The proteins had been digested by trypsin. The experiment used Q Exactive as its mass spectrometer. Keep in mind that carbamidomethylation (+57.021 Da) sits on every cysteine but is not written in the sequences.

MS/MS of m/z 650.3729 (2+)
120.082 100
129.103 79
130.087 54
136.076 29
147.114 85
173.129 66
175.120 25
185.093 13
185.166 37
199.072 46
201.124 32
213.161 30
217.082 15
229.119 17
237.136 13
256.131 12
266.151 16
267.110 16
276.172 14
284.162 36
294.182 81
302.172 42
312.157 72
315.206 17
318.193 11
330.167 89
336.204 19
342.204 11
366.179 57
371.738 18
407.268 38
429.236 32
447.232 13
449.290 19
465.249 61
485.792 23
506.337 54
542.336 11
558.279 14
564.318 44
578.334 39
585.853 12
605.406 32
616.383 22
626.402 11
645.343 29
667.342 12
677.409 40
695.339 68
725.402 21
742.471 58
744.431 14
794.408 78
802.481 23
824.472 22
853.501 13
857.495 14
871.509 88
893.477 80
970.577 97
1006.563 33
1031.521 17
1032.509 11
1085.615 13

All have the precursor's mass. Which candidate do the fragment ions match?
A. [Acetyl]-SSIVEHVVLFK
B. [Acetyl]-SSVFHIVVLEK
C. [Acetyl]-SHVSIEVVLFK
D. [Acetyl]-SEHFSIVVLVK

Best fit: A
Matched ions (b and y): 20 for A, 4 for B, 13 for C and 2 for D.

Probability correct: 99%
Matched peaks: 147.114 (y1 +K), 294.182 (y2 +F), 407.268 (y3 +L), 506.337 (y4 +V), 605.406 (y5 +V), 742.471 (y6 +H), 371.738 (y6²⁺), 871.509 (y7 +E), 970.577 (y8 +V), 485.792 (y8²⁺), 542.336 (y9²⁺ +I), 585.853 (y10²⁺ +S), 217.082 (b2 +[Acetyl]-SS), 330.167 (b3 +I), 429.236 (b4 +V), 558.279 (b5 +E), 695.339 (b6 +H), 794.408 (b7 +V), 893.477 (b8 +V), 1006.563 (b9 +L), 129.103 (y1-H2O), 130.087 (y1-NH3), 276.172 (y2-H2O), 853.501 (y7-H2O), 199.072 (b2-H2O), 312.157 (b3-H2O), 302.172 (a3), 667.342 (a6), 173.129 (int SI-CO), 185.166 (int IV-CO), 201.124 (int SI), 213.161 (int IV), 229.119 (int VE), 237.136 (int HV), 267.110 (int EH), 336.204 (int HVV), 342.204 (int IVE), 366.179 (int VEH), 449.290 (int HVVL), 465.249 (int VEHV), 120.082 (F immonium)